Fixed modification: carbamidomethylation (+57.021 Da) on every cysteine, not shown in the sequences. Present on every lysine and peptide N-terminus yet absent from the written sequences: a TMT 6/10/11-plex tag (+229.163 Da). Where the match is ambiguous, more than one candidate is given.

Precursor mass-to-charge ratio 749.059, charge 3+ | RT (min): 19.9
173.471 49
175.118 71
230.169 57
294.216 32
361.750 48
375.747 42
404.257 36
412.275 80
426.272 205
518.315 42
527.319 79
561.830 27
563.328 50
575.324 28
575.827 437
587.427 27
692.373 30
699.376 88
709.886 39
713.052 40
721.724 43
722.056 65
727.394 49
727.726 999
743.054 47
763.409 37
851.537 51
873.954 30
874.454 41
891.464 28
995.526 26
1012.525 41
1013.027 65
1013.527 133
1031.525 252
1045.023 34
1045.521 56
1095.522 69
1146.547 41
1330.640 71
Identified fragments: 175.12 = y1 | 563.33 = y4 | 692.37 = y5 | 763.41 = y6 | 891.46 = y7 | 1095.52 = y9 | 587.43 = b1 | 294.22 = b1(2+) | 375.75 = b2(2+) | 851.54 = b3 | 426.27 = b3(2+) | 518.32 = b5(2+) | 575.83 = b6(2+) | 1031.53 = y9-CH4SO | 1146.55 = y10-CH4SO | 1330.64 = y12-CH4SO | 727.73 = precursor-CH4SO(3+) | 743.05 = precursor-H2O(3+) | 230.17 = tag ion
Match: KYTPSN[Deamidated]GM[Oxidation]QAEQFLR (confidence 99%)
Formula: C93[13C]8H159N23[15N]2O30S; Theoretical neutral mass: 2244.1614 Da; Intensity explained: 70%; Bonds covered: 10 of 14; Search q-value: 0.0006; Protein match: Glucoamylase (CTHT_0020730, G0S3E5); Protein positions: 454-468; Taxon: Chaetomium thermophilum; Order not fixed by the main ion series: P4-S5, G7-M8, Q12-L14

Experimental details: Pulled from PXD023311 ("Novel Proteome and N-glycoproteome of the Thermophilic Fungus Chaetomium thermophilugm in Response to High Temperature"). Organism of origin: Thermochaetoides thermophila. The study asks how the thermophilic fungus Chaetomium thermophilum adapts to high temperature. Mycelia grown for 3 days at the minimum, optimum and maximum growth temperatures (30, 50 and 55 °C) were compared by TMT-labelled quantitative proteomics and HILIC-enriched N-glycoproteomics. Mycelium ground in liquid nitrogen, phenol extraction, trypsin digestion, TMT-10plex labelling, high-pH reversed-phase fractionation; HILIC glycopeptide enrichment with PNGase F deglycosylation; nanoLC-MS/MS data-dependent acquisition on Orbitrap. The sample: strain: CGMCC 3.17990; material: mycelium; medium: CCM medium; time: 3 days growth; temperature: 30, 50 and 55 °C mixed in one TMT set; fraction: 7. Digestion was done with trypsin. The mass spectrometer used was Q Exactive Plus, with HCD as the fragmentation method.